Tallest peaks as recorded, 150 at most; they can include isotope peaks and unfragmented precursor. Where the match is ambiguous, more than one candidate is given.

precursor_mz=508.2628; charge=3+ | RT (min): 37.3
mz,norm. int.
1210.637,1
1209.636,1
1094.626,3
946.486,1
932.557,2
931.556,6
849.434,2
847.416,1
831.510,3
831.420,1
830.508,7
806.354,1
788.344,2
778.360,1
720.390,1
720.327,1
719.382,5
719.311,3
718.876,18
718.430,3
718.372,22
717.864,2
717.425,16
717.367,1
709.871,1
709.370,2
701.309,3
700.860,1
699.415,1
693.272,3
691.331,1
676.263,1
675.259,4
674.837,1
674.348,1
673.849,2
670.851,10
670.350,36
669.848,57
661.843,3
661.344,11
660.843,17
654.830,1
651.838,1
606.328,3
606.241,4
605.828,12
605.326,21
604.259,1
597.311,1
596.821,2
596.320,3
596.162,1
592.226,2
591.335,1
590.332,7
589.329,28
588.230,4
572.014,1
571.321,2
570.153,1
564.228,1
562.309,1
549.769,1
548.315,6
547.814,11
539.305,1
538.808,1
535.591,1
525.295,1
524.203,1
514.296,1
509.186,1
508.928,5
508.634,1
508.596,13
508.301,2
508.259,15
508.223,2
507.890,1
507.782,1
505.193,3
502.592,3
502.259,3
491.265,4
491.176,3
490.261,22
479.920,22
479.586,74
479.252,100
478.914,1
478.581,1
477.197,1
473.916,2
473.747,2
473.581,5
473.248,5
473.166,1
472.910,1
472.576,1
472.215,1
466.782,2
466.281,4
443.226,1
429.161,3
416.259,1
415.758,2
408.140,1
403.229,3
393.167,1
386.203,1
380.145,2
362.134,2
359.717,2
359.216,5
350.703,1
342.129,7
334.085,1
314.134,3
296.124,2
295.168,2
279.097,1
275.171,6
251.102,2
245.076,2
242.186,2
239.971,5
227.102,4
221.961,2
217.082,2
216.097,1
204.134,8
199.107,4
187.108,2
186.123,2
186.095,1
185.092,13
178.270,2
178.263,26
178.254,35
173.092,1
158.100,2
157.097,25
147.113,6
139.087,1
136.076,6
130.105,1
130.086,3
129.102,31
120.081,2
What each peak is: y1-H2O = 129.102, y1-NH3 = 130.086, y1-H2O isotope = 130.105, imm(Y) = 136.076, y1 = 147.113, a2 = 157.097, a2 isotope = 158.100, b2 = 185.092, b2 isotope = 186.095, y2-H2O = 186.123, y2-NH3 = 187.108, int(PE-CO) = 199.107, y2 = 204.134, int(SQ) = 216.097, int(ED-CO) = 217.082, int(PE) = 227.102, int(LK) = 242.186, int(ED) = 245.076, int(DY-CO) = 251.102, y3 = 275.171, int(DY) = 279.097, y6++ = 295.168, b3-H2O = 296.124, b3 = 314.134, int(PED) = 342.129, y7-NH3++ = 350.703, y7++ = 359.216, y7++ isotope = 359.717, int(DYT-H2O) = 362.134, int(DYT) = 380.145, y4-NH3 = 386.203, y4 = 403.229, int(EDY) = 408.140, y8++ = 415.758, y8++ isotope = 416.259, b4 = 429.161, y9++ = 466.281, y9++ isotope = 466.782, y13+++ = 479.252, y13+++ isotope = 479.586, y13+++ 2nd isotope = 479.920, y5 = 490.261, y5 isotope = 491.265, precursor-H2O+++ = 502.259, precursor-NH3+++ = 502.592, int(PEDY) = 505.193, precursor+++ = 508.259, precursor+++ isotope = 508.596, precursor+++ 2nd isotope = 508.928, int(EDYT) = 509.186, y10-H2O++ = 538.808, y10-H2O++ isotope = 539.305, y10++ = 547.814, y10++ isotope = 548.315, a5 = 564.228, y6-H2O = 571.321, y6 = 589.329, y6 isotope = 590.332, y6 2nd isotope = 591.335, b5 = 592.226, y11-H2O++ = 596.320, y11-H2O++ isotope = 596.821, y11++ = 605.326, y11++ isotope = 605.828, int(PEDYT) = 606.241, y11++ 2nd isotope = 606.328, y12-H2O++ = 660.843, y12-H2O++ isotope = 661.344, y12-H2O++ 2nd isotope = 661.843, y12++ = 669.848, y12++ isotope = 670.350, y12++ 2nd isotope = 670.851, b6-H2O = 675.259, b6-H2O isotope = 676.263, b6 = 693.272, y7-H2O = 699.415, y13-H2O++ = 709.370, y13-H2O++ isotope = 709.871, y7 = 717.425, y13++ = 718.372, y7 isotope = 718.430, y13++ isotope = 718.876, y13++ 2nd isotope = 719.382, a7 = 778.360, b7-H2O = 788.344, b7 = 806.354, y8 = 830.508, y8 isotope = 831.510, y9 = 931.556, y9 isotope = 932.557, y10 = 1094.626, y11 = 1209.636, y11 isotope = 1210.637
Candidate: SPEDYTLKVSQAGK
Match confidence: 99%
Molecular formula: C66H107N17O24 | Matched intensity: 84% | Cleavages seen: 13 of 13 | Organism: Homo sapiens

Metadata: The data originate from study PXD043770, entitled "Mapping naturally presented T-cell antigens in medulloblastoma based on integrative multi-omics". The sample was obtained from Homo sapiens. No protease step here; the peptides were measured undigested. Mass spectrometer: Orbitrap Fusion Lumos. Fragmentation method: HCD.